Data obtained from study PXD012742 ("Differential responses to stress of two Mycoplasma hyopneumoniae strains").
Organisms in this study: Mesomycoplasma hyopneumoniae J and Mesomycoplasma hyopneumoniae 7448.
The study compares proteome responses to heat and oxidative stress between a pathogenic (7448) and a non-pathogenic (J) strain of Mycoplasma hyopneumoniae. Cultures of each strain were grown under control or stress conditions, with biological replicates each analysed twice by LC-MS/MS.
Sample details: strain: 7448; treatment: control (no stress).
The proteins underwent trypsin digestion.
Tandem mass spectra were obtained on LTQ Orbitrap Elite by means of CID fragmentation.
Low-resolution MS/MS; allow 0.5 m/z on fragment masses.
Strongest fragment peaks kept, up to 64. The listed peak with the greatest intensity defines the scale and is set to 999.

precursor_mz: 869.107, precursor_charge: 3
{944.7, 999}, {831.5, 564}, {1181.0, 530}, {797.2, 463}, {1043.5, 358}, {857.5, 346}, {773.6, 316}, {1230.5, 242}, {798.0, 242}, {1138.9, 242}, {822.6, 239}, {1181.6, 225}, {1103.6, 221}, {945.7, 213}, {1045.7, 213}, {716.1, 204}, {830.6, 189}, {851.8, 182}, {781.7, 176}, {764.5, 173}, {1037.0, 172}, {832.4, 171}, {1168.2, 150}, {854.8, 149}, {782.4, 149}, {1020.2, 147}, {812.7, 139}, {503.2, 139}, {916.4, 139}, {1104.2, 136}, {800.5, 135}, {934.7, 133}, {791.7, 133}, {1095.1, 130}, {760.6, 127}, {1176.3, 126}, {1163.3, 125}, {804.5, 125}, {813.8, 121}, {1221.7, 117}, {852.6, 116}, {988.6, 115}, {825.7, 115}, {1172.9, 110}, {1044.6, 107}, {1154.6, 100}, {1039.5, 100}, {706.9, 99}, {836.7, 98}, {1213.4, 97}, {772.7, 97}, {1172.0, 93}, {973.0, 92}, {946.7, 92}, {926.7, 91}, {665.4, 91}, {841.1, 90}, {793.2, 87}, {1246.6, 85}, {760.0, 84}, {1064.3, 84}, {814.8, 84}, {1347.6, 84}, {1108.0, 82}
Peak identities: [(503.2, "y4"), (760.6, "y6 +QE"), (831.5, "y7 +A"), (944.7, "y8 +L"), (1043.5, "y9 +V"), (716.1, "y13^2"), (773.6, "y14^2 +D"), (830.6, "y15^2 +N"), (988.6, "y18^2 +STK"), (1045.7, "y19^2 +N"), (1138.9, "y21^2 +AD"), (797.2, "y22^3 +L"), (1246.6, "b12"), (1347.6, "b13 +T"), (1181.0, "b22^2"), (832.4, "y7 13C"), (945.7, "y8 13C"), (1044.6, "y9 13C")]
Proposed peptides:
1. TDLADNSTKNDATNTVLAQEKEVK: 99%
Modified residues: none
Theoretical neutral mass: 2604.2879 Da
Backbone bonds with an ion: 15 of 23
Species: Mesomycoplasma hyopneumoniae
Neutral mass: 2604.299 Da